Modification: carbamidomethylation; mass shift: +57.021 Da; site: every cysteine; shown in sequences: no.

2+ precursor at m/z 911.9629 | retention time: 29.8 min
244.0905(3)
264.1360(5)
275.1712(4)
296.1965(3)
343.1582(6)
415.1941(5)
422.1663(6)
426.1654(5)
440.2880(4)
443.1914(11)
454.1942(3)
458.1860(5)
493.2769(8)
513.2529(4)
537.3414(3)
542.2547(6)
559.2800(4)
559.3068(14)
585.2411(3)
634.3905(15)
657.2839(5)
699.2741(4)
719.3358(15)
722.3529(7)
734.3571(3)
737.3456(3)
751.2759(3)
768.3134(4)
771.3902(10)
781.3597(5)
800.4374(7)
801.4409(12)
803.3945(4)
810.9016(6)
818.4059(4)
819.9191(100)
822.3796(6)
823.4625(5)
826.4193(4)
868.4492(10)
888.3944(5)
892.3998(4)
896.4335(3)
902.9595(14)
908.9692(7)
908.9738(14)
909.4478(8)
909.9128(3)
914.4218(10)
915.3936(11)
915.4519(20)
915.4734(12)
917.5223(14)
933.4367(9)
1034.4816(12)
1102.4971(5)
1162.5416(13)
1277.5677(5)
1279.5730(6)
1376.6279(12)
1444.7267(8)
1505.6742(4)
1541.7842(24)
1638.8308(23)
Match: SPPPPYYYHSPPPPVK
Certainty: very strong
Other possibilities: none in contention
PTMs: none | Chemical formula: C90H123N19O22 | Precursor mass error: +1.2 ppm | Matched intensity: 40% | Backbone bonds with an ion: 8 of 15 | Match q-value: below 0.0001
Matched peaks: b3-H2O (264.1360); y4 (440.2880); y5 (537.3414); y6 (634.3905); y13++ (771.3902); int PPPYYY (781.3597); y14-H2O++ (810.9016); y14++ (819.9191); y15++ (868.4492); precursor-H2O++ (902.9595); b9 (1102.4971); y12 (1444.7267); y13 (1541.7842); y14 (1638.8308)

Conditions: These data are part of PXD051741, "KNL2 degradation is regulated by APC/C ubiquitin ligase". The sample material stems from Arabidopsis thaliana. Sample details: extract: IgG bead affinity purification, in-gel tryptic digest. Digest: trypsin. Recorded on maXis.